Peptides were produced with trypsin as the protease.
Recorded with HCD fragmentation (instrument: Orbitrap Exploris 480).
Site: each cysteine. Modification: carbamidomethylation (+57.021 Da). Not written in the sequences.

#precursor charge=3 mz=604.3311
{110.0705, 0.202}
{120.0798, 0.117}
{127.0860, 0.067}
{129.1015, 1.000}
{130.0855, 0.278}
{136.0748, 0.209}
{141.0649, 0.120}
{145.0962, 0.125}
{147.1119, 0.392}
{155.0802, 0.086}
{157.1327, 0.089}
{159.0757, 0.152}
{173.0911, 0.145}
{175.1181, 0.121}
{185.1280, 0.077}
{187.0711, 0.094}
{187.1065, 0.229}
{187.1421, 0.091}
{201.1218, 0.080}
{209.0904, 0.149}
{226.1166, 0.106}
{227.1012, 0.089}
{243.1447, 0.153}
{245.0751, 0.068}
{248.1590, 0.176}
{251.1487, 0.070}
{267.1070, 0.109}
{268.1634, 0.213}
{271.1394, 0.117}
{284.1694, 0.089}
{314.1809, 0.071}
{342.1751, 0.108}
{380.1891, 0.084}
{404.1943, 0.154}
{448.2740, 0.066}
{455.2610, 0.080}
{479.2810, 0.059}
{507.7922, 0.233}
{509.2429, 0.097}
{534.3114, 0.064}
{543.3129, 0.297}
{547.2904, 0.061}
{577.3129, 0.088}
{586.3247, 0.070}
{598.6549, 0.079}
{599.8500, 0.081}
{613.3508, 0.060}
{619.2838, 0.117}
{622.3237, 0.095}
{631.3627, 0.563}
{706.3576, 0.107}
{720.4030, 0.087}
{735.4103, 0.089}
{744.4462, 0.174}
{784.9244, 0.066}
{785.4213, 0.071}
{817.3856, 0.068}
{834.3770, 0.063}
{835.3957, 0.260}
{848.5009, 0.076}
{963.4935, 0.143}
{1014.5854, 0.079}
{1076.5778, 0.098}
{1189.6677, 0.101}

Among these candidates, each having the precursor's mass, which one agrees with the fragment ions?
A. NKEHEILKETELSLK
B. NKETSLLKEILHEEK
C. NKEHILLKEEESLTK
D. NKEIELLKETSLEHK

NKEHILLKEEESLTK (C). The matched b and y ions number 5 for A, 4 for B, 16 for C and 5 for D.

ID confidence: near certain
Fragment ions: y1-18 129.1015, y1 147.1119, y1-17 130.0855, y7 835.3957, imm(H) 110.0705, y2 248.1590, b2 243.1447, y8 963.4935, y6 706.3576, b2-17 226.1166, y10 1189.6677, y9 1076.5778, b4 509.2429, b5 622.3237, b6 735.4103, y5 577.3129, y12^2 720.4030, EHI internal 380.1891, precursor-17^3 598.6549, b7 848.5009, y13^2 M+1 785.4213, y10-18^2 586.3247, y7-18 817.3856, y4 448.2740, y13^2 784.9244